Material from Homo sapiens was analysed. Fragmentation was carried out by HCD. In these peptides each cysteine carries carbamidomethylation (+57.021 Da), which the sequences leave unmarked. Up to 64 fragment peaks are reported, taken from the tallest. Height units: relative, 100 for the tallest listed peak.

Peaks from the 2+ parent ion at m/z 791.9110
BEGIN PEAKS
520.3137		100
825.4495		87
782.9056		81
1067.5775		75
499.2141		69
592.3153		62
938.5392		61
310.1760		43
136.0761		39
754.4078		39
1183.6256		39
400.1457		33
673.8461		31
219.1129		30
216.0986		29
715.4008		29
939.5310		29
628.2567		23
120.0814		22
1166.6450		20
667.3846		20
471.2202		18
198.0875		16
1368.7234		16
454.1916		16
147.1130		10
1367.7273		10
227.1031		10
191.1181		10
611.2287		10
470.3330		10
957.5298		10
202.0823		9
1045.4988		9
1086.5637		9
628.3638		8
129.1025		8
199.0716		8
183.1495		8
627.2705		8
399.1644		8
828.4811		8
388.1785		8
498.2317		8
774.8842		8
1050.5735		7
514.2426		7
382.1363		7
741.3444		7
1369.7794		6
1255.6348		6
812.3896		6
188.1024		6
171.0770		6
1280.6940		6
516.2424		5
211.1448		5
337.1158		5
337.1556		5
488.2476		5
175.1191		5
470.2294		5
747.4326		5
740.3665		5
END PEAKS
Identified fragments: y(1) +K (147.1130), y(2) +Y (310.1760), y(4) +PI (520.3137), y(5) +F (667.3846), y(6) +S (754.4078), y(7) +A (825.4495), y(8) +I (938.5392), y(9) +E (1067.5775), y(10) +V (1166.6450), y(11) +N (1280.6940), y(12) +S (1367.7273), b(2) +QS (216.0986), b(5) +SNV (516.2424), y(1)-H2O (129.1025), b(2)-H2O (198.0875), b(2)-NH3 (199.0716), b(4)-H2O (399.1644), b(4)-NH3 (400.1457), b(5)-H2O (498.2317), b(5)-NH3 (499.2141), b(6)-H2O (627.2705), b(6)-NH3 (628.2567), b(7)-H2O (740.3665), b(7)-NH3 (741.3444), b(8)-NH3 (812.3896), b(10)-H2O (1045.4988), b(12)-H2O (1255.6348), a(2) (188.1024), a(5) (488.2476), p-H2O^2 (782.9056), int(PI-CO) (183.1495), int(SN) (202.0823), int(PI) (211.1448), imm. F (120.0814), imm. Y (136.0761), y(12)+i (1368.7234)
Candidate peptides:
1) QSSNVEIASFPIYK, 99%
Formula: C72H111N17O23; Monoisotopic mass: 1581.8039 Da; Mass error: +2.3 ppm; Matched intensity: 69%; Backbone bonds with an ion: 11 of 13; Residues the ladder does not order: Q1-S2, P11-I12